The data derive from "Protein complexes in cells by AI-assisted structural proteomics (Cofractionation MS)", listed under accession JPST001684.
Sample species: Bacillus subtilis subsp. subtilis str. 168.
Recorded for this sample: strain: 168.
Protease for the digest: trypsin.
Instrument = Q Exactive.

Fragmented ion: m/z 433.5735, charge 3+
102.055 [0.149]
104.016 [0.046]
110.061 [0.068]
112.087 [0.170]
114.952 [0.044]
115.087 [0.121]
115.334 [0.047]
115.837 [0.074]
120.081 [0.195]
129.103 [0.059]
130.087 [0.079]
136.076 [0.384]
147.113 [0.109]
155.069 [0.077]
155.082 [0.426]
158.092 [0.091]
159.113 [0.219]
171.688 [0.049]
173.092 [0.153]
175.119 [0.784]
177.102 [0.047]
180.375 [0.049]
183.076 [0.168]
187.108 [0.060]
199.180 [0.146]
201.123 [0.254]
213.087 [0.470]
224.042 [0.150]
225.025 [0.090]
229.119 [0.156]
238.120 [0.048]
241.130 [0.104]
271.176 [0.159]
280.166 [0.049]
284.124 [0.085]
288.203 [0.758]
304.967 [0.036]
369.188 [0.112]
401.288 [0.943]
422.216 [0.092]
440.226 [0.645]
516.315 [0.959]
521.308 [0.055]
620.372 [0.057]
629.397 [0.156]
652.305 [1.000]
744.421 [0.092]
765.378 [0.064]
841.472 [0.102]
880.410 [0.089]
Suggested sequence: EATRPDLDLLR
Estimated confidence: 0.99
Other possibilities: n/a
Elemental formula: C55H95N17O19; Calculated monoisotopic mass: 1297.6990 Da; Error: -0.3 ppm; Cleavages seen: 7 of 10; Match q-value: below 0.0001; Source protein: DNA polymerase III subunit tau (dnaX, P09122); Protein positions: 428-438; Measured neutral mass: 1297.699 Da
Annotated peaks: 175.119 is y1 | 288.203 is y2 | 401.288 is y3 | 516.315 is y4 | 629.397 is y5 | 744.421 is y6 | 841.472 is y7 | 158.092 is y1-NH3 | 271.176 is y2-NH3 | 183.076 is b2-H2O | 284.124 is b3-H2O | 440.226 is b4-H2O | 652.305 is b6-H2O | 765.378 is b7-H2O | 880.410 is b8-H2O | 102.055 is a1 | 173.092 is a2 | 201.123 is int(DL-CO) | 213.087 is int(PD) | 229.119 is int(DL) | 369.188 is int(RPD) | 112.087 is imm. R-NH3